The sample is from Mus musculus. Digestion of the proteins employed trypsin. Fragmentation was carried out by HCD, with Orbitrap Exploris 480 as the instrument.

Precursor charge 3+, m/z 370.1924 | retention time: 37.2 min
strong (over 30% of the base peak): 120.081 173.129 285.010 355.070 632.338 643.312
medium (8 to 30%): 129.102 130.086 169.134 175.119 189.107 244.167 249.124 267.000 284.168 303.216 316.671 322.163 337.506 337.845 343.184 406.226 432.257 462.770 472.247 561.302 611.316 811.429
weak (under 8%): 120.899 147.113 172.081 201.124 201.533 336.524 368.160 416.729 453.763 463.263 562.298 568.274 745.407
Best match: FESLAEEKR (very high)
Chemical formula: C48H77N13O17 | Monoisotopic mass: 1107.5560 Da | Error: -0.6 ppm | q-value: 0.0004 | Measured neutral mass: 1107.555 Da | Residues whose order the peaks leave open: F1-E2
Fragment matches:
120.081	immonium F
175.119	y1+
249.124	a2+
303.216	y2+
316.671	y5++
416.729	y7++
432.257	y3+
472.247	y8-H2O++
561.302	y4+
632.338	y5+
745.407	y6+